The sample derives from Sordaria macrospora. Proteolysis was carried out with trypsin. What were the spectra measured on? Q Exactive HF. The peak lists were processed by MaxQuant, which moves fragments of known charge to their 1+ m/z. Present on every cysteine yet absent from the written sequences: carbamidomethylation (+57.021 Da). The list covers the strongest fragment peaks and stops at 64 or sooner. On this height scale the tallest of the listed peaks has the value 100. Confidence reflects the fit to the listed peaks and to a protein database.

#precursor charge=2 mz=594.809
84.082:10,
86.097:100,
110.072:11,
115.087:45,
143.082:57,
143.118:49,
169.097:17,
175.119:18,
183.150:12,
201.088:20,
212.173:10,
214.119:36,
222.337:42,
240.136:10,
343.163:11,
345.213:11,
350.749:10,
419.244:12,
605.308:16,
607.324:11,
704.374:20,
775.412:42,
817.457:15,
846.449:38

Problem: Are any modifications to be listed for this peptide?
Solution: No, there is none to report.

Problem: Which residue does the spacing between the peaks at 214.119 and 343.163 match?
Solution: The spacing comes out at 129.044. That corresponds to glutamate (E), residue mass 129.043.

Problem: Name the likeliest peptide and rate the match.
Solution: AAAEAAVADMLR [fairly high]

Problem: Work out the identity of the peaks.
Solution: 86.097 = imm. L/I; 143.082 = b2; 115.087 = a2; 775.412 = y7; 846.449 = y8; 214.119 = b3; 704.374 = y6; 201.088 = int. AE; 175.119 = y1; 605.308 = y5; 419.244 = y3; 343.163 = b4